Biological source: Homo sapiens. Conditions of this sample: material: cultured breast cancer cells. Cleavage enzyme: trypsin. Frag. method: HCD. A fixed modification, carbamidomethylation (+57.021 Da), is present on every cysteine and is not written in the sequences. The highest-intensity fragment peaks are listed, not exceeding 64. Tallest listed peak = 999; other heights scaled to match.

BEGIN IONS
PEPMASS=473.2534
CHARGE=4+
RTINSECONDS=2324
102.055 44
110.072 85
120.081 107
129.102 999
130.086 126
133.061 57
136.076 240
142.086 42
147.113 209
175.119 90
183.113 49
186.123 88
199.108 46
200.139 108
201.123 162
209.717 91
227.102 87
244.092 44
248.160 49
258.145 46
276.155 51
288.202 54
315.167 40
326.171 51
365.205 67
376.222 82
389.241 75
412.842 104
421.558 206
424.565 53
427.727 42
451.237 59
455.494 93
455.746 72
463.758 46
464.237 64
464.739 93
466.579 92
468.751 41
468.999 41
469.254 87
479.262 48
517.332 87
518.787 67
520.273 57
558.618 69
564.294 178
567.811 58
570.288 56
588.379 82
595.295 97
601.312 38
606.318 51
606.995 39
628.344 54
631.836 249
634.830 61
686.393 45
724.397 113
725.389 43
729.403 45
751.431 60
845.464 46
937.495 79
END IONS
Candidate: AKDQGKPEVGEYAKLEK 99%
Error: -2.6 ppm
Backbone bonds with an ion: 14 of 16
Protein: Citron Rho-interacting kinase (CIT, O14578)
Organism: Homo sapiens
Neutral mass: 1888.984 Da
Assigned peaks: y1 (147.113); y2 (276.155); y3 (389.241); y4 (517.332); y5 (588.379); y6 (751.431); y6 2+ (376.222); y8 (937.495); y8 2+ (469.254); y9 2+ (518.787); y11 2+ (631.836); y11 3+ (421.558); y13 2+ (724.397); y15 3+ (564.294); y16 3+ (606.995); y16 4+ (455.494); b2 (200.139); b3 (315.167); b6 (628.344); b7 (725.389); b8 2+ (427.727); b11 2+ (570.288); y1-H2O (129.102); y1-NH3 (130.086); y2-H2O (258.145); b2-NH3 (183.113); precursor-H2O 4+ (468.751); precursor-NH3 4+ (468.999); internal GK (186.123); internal PE-CO (199.108); internal PE (227.102); internal DQ (244.092); internal PEV (326.171); imm E (102.055); imm Y (136.076); y16 4+ isotope (455.746)